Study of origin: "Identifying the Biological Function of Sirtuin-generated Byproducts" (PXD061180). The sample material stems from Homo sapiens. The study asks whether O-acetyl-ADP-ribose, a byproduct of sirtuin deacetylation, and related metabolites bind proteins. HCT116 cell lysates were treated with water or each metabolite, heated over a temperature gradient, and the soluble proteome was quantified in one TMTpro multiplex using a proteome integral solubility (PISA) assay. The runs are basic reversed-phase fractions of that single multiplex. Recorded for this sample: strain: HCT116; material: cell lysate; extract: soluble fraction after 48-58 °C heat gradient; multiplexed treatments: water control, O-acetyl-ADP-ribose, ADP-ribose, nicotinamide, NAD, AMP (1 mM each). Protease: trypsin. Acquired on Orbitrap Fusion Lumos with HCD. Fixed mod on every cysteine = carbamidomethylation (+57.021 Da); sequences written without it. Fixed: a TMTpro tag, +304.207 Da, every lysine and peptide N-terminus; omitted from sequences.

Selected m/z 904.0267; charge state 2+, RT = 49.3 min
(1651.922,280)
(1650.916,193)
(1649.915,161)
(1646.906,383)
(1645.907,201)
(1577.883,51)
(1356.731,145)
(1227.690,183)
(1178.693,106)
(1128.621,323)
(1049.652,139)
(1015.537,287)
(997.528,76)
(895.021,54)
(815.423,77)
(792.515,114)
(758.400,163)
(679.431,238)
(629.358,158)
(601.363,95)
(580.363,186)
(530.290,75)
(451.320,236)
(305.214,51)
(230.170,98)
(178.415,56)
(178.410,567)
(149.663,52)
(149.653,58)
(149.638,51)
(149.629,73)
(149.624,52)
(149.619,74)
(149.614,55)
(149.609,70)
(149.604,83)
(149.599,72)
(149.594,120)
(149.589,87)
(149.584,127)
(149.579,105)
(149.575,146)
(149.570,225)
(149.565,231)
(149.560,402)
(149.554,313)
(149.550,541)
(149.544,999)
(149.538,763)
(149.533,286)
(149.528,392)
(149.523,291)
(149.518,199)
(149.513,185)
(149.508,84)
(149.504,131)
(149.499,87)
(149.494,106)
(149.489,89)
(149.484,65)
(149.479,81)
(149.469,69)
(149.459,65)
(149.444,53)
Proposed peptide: N(-17.03)AGVEGSLIVEK
Probability correct: 0.70
Runners-up: something else, probability 0.30
Matched peaks:
305.21 whole tag
451.32 y1
530.29 b3
580.36 y2
601.36 a4
629.36 b4
679.43 y3
758.40 b5
792.52 y4
815.42 b6
895.02 parent-H2O^2
997.53 b8-H2O
1015.54 b8
1049.65 y7
1128.62 b9
1178.69 y8
1227.69 b10
1356.73 b11